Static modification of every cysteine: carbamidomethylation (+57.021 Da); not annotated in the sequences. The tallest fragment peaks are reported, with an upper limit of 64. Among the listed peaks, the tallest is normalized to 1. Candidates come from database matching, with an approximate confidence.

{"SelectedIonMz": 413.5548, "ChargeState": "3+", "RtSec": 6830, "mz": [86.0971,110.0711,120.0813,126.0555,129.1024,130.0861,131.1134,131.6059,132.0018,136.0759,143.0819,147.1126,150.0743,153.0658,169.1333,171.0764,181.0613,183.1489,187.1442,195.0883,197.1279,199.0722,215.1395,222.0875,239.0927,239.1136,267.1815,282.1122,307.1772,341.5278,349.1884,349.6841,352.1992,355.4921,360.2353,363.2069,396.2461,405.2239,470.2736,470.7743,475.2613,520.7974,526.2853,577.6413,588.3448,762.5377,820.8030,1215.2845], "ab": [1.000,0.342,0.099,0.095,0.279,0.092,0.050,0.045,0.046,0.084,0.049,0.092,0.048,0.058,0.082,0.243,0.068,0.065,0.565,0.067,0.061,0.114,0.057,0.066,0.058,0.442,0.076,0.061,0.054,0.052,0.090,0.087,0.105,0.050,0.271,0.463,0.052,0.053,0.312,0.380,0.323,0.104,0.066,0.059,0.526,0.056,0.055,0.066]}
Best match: [Gln->pyro-Glu]-QSTITHIDGRK (prob. 99%)
Modified residues: cyclisation to pyroglutamate on the N-terminus | Chemical formula: C52H87N17O18 | Share of listed intensity explained: 72% | Protein's organism: Helicobacter pylori | Observed mass: 1237.643 Da | Stretches of unproven order: Q1-S2, I4-T5, G9-R10
Annotation: 86.0971: immonium L/I; 110.0711: immonium H; 129.1024: y1-H2O; 130.0861: y1-NH3; 147.1126: y1; 171.0764: a2; 181.0613: b2-H2O; 187.1442: TI-CO internal; 197.1279: TI-H2O internal; 199.0722: b2; 215.1395: TI internal; 239.1136: TH internal; 282.1122: b3-H2O; 352.1992: ITH internal; 360.2353: y3; 363.2069: y6²⁺; 470.2736: y8²⁺; 475.2613: y4; 520.7974: y9²⁺; 588.3448: y5

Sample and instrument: Recorded for this sample: organism: Helicobacter pylori. The proteins had been digested by trypsin.